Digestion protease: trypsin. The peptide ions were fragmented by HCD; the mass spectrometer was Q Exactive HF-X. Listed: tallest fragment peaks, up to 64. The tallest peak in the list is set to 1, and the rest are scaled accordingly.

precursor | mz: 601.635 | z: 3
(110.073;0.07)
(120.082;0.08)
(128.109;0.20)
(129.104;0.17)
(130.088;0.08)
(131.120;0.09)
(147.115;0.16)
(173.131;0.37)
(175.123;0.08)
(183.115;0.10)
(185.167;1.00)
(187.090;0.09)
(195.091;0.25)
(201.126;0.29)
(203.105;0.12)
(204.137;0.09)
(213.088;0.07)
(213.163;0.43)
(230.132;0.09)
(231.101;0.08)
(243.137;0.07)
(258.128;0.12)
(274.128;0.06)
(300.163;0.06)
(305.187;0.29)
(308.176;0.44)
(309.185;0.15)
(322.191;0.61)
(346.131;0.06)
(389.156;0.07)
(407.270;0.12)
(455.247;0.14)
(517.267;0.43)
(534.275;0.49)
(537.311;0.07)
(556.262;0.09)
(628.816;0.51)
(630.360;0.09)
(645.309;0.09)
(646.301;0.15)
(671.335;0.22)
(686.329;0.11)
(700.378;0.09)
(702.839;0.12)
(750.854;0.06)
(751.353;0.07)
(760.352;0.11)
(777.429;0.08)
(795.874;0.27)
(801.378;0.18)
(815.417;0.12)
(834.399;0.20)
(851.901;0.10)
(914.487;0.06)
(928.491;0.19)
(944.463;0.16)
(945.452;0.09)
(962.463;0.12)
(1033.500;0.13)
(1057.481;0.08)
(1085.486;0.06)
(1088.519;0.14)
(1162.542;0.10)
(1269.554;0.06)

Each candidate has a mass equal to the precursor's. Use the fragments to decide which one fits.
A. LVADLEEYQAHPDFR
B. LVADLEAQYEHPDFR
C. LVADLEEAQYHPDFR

Answer: C
Counting the matched b and y ions gives 10 for A, 9 for B and 12 for C.

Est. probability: 99%
Marked peaks: {"y1": 175.12, "y2": 322.19, "y4": 534.28, "y5": 671.34, "y6": 834.40, "y7": 962.46, "y8": 1033.50, "y9": 1162.54, "y10^2": 646.30, "y11^2": 702.84, "y12^2": 760.35, "y13^2": 795.87, "b2": 213.16, "y12-H2O^2": 751.35, "a2": 185.17, "imm(H)": 110.07, "imm(F)": 120.08}